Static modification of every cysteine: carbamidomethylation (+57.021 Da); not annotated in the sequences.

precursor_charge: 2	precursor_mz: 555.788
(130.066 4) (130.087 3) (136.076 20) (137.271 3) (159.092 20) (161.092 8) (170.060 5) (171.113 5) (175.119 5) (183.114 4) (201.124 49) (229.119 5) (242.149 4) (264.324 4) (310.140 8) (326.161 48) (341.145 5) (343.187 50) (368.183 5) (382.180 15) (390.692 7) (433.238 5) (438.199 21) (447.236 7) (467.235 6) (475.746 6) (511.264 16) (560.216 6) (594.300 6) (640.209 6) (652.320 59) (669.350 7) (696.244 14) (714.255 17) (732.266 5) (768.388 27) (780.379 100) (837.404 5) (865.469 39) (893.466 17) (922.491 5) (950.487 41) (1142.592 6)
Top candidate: WRPPDQIGAA
ID confidence: 0.99
Modified residues: none
Calculated monoisotopic mass: 1109.5618 Da
Matched intensity: 74%
Backbone bonds with an ion: 6 of 9
Protein: Myosin-binding protein C, slow-type (Mybpc1, A0A571BEN1)
Peptide ends: one end was not made by the enzyme
Peak identities: b6 at 780.379, b5 at 652.320, b2 at 343.187, b2-NH3 at 326.161, b8 at 950.487, a7 at 865.469, y8 at 768.388, internal-PPDQ at 438.199, imm W at 159.092, b7 at 893.466, b9++ at 511.264, b6-NH3++ at 382.180, y2 at 161.092, internal-PPD at 310.140, b6++ at 390.692, b7++ at 447.236, b8-NH3++ at 467.235, b8++ at 475.746, internal-PDQ at 341.145, a8 at 922.491, internal-IG at 171.113, internal-QI at 242.149

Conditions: The sample was sourced from Mus musculus. Sample conditions: material: soleus muscle fiber sarcoplasm, laser-microdissected; extract: tryptic digest. Digestion: trypsin. MS used: Q Exactive.